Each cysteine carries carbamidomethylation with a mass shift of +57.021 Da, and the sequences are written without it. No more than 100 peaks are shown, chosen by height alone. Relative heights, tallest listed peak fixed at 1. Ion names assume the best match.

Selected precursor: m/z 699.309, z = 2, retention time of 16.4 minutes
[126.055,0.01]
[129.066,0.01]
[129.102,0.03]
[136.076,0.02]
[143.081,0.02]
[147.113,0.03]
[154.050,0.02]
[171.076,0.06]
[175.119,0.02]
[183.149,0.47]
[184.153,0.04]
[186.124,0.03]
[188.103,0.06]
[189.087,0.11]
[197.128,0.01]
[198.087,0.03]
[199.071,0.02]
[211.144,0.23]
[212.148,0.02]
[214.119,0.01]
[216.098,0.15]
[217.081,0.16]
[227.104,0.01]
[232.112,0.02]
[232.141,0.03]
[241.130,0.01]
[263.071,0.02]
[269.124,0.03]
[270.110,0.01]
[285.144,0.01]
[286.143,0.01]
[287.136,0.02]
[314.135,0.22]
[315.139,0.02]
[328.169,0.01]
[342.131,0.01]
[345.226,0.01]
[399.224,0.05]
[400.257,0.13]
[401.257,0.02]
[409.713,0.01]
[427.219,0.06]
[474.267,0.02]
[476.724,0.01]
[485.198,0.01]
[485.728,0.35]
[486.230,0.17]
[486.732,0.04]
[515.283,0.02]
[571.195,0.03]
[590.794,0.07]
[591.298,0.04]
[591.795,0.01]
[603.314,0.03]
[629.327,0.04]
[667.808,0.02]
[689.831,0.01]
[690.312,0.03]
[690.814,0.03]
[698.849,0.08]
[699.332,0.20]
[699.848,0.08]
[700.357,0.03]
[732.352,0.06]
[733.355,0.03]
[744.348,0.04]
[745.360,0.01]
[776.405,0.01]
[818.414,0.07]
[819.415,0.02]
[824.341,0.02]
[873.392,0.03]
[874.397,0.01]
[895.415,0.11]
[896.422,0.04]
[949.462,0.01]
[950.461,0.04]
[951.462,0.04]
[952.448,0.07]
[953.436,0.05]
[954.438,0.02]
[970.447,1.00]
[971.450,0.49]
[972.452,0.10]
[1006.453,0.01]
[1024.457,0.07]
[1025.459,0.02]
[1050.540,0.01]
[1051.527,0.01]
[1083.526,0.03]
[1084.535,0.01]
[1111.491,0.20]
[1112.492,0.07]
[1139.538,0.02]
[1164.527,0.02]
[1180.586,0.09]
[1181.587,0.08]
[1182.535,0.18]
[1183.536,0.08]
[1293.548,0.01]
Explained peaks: Imm-Y at 136.08, y(1) at 175.12, a(2) at 188.10, b(2)-H2O at 198.09, b(2)-NH3 at 199.07, b(2) at 216.10, y(2) at 232.14, b(3)-H2O at 269.12, b(3)-NH3 at 270.11, b(3) at 287.14, y(3) at 345.23, y(4) at 474.27, b(5)-H2O at 485.20, y(5) at 603.31, precursor-H2O(2+) at 690.31, precursor-H2O(2+) isotope at 690.81, y(6) at 732.35, y(6) isotope at 733.36, y(7) at 895.42, y(7) isotope at 896.42, y(8)-H2O at 1006.45, y(8) at 1024.46, y(8) isotope at 1025.46, y(9) at 1111.49, y(9) isotope at 1112.49, y(10)-H2O at 1164.53, y(10) at 1182.54, y(10) isotope at 1183.54
Rank 1: NTASEYEEEIGR, probability 90%
Modified residues: none
Elemental formula: C57H88N16O25
Calculated mass: 1396.6107 Da
Cleavages seen: 10 of 11
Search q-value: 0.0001
Neutral mass: 1396.603 Da
Likely also present: SEPIPEDNDGPVK/2 at m/z 698.83, with y(1) at 147.11, b(2) at 217.08, b(3) at 314.14, y(4) at 400.26, b(4) at 427.22, y(5) at 515.28, y(6) at 629.33, y(7) at 744.35, y(8) at 873.39, y(9) at 970.45, y(10) at 1083.53, y(11) at 1180.59

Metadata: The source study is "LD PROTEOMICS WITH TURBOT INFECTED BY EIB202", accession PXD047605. The sample was prepared from Scophthalmus maximus. Experimental condition: material: liver lipid droplets; time: 48 hours post-injection; treatment: PBS injection (control). The protease here was trypsin. Fragmentation was carried out by HCD, with Q Exactive HF as the instrument.